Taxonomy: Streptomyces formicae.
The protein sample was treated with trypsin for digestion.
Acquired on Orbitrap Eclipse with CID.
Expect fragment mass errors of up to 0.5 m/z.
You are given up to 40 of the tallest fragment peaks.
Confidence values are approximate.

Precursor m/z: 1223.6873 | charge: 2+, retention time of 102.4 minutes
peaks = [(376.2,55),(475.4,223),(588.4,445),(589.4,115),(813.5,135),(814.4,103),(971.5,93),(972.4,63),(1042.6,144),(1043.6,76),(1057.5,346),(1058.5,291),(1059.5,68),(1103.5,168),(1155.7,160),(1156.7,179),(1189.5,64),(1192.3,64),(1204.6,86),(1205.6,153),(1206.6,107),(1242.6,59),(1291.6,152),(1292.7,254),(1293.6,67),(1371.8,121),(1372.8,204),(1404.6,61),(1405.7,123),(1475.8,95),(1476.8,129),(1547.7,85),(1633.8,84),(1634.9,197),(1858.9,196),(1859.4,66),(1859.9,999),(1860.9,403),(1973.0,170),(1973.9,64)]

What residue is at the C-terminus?
Arginine [R].

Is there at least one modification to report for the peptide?
Yes. Present: a TMTpro tag on the N-terminus.

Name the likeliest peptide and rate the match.
1) [TMTpro]-AVLPQSAALSFPFPVEDVVR	99%

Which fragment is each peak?
376.2 b1
475.4 b2
588.4 b3
589.4 b3+i
813.5 b5 or y7
971.5 b7
972.4 b7+i
1042.6 b8
1043.6 b8+i
1057.5 y9
1058.5 y9+i
1155.7 b9
1204.6 y10
1242.6 b10
1291.6 y11
1371.8 b11-H2O
1372.8 b11-NH3
1404.6 y12
1475.8 y13
1633.8 y15
1858.9 y17

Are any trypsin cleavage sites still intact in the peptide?
No site was missed.

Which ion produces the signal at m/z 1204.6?
m/z 1204.6, ion y10, the last 10 residues (FPFPVEDVVR), charge 1+.